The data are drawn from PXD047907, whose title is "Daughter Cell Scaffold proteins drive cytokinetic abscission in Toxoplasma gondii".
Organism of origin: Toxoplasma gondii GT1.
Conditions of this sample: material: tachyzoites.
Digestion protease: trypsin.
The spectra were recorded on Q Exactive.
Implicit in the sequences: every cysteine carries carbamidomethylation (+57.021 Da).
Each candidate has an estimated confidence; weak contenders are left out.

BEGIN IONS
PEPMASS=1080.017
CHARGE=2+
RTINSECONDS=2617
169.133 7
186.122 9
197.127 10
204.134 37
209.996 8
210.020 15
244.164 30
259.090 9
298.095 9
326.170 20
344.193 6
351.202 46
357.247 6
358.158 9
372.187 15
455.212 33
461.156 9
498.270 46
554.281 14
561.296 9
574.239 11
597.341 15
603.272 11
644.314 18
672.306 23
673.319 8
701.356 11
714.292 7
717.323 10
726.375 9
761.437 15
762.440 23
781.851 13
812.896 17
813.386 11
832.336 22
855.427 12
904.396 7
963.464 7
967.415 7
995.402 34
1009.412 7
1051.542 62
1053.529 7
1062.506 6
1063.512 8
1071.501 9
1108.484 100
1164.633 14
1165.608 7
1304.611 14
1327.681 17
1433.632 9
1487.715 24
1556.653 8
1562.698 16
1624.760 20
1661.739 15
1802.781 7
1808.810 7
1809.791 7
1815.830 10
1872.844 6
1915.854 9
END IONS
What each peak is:
m/z 204.134: y2
m/z 351.202: y3
m/z 498.270: y4
m/z 597.341: y5
m/z 726.375: y6
m/z 855.427: y7
m/z 1051.542: y9
m/z 1164.633: y10
m/z 1327.681: y11
m/z 1487.715: y12
m/z 1624.760: y13
m/z 812.896: y13^2
m/z 372.187: b4
m/z 672.306: b6
m/z 832.336: b7
m/z 995.402: b8
m/z 1108.484: b9
m/z 603.272: b10^2
m/z 1304.611: b11
m/z 1433.632: b12
m/z 717.323: b12^2
m/z 1562.698: b13
m/z 781.851: b13^2
m/z 1661.739: b14
m/z 1808.810: b15
m/z 186.122: y2-H2O
m/z 344.193: a4
m/z 644.314: a6
m/z 1071.501: parent-NH3^2
m/z 169.133: int(PV-CO)
m/z 197.127: int(PV)
m/z 259.090: int(EE)
m/z 298.095: int(HC)
m/z 326.170: int(PVE)
m/z 358.158: int(VEE)
m/z 455.212: int(PVEE)
m/z 461.156: int(YHC)
m/z 554.281: int(PVEEV)
m/z 574.239: int(HCYL)
Peptide candidates:
1. VSNAYHCYLPVEEVFFGK, probability 0.99
Elemental formula: C101H143N23O28S
Calculated monoisotopic mass: 2158.0194 Da
Explained intensity: 76%
Bonds covered: 13 of 17
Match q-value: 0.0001
Precursor neutral mass: 2158.019 Da
Order not shown by the fragments: V1-A4, G17-K18